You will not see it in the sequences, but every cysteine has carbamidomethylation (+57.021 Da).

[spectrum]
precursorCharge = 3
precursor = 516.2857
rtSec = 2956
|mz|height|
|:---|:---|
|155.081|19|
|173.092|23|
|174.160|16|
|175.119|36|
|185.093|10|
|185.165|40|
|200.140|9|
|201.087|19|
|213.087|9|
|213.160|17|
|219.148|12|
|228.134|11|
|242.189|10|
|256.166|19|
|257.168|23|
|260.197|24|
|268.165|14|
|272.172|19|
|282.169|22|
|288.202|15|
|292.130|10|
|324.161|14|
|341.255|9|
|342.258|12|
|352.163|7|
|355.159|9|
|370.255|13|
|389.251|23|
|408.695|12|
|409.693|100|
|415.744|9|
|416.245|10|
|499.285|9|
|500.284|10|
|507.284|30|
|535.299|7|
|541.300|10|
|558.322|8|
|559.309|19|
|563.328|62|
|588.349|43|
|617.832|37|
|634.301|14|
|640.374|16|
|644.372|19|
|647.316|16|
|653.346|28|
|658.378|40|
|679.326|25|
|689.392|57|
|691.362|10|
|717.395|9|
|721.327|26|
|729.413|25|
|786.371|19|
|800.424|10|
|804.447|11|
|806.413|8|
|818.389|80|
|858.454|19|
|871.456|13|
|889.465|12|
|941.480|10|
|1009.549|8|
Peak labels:
175.119,y_1
242.189,b_2
288.202,y_2
389.251,y_3
500.284,y_4-NH3
541.300,b_5-H2O
559.309,b_5
588.349,y_5
640.374,b_6-H2O
653.346,y_12++
658.378,b_6
689.392,y_6
729.413,b_7
800.424,y_7-H2O
858.454,b_8
871.456,y_8-H2O
889.465,y_8
941.480,b_9-H2O
Potential peptides:
  KITESVAETAQTIR | very strong, 99%
Elemental formula: C65H115N19O24
Monoisotopic mass: 1545.8362 Da
Error: -0.6 ppm
Share of listed intensity explained: 30%
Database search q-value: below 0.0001
Residues the ladder does not order: K1-I2, T3-S5, A10-Q11

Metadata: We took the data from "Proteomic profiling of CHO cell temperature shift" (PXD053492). The sample was taken from Cricetulus griseus. Recorded for this sample: strain: CHO-K1 (monoclonal antibody producing); material: cells; medium: SFM-II; treatment: temperature shift to 31 °C. The proteins had been digested by trypsin. Peptides were fragmented with HCD and the spectra were recorded on Orbitrap Eclipse.